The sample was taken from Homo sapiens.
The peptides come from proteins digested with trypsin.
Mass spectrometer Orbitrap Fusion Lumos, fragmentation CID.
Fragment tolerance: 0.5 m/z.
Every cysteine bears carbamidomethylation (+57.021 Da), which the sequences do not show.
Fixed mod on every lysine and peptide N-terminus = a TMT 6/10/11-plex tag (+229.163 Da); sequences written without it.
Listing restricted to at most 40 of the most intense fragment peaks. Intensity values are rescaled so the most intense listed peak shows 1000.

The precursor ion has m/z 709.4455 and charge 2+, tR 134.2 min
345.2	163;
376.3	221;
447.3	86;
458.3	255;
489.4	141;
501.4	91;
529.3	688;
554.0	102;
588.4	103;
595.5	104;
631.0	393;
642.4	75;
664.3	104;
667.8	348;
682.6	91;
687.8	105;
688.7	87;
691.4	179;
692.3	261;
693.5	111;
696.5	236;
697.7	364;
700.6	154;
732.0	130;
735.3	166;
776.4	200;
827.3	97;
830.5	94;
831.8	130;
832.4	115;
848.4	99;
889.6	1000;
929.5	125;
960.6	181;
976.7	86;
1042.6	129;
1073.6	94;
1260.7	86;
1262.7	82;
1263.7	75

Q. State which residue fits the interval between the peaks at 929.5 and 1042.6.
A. The two peaks differ by 113.1; this matches leucine or isoleucine (L/I), residue mass 113.1.

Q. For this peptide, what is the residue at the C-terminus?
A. That is lysine (K).

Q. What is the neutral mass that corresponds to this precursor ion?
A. The expression (m/z − 1.00728) × 2 evaluates to 1416.876 Da.

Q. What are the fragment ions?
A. 345.2 [b_1], 376.3 [y_1], 458.3 [b_2], 489.4 [y_2], 501.4 [a_3], 529.3 [b_3], 588.4 [y_3], 700.6 [p-H2O++], 830.5 [b_6], 889.6 [y_6], 929.5 [b_7], 960.6 [y_7], 1042.6 [b_8], 1073.6 [y_8]

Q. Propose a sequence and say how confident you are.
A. DLAPGFVIK
Confidence in the match: 99%

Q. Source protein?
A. Isoform 3 of Histone deacetylase 9 (HDAC9, Q9UKV0-3), residues 579 to 587; number of other genes with the same peptide: 2.

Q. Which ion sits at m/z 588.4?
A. The signal at m/z 588.4 is annotated y_3: the last 3 residues (VIK), charge 1+.

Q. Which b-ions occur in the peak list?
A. b1, b2, b3, b6, b7 and b8.

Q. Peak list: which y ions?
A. y1, y2, y3, y6, y7 and y8.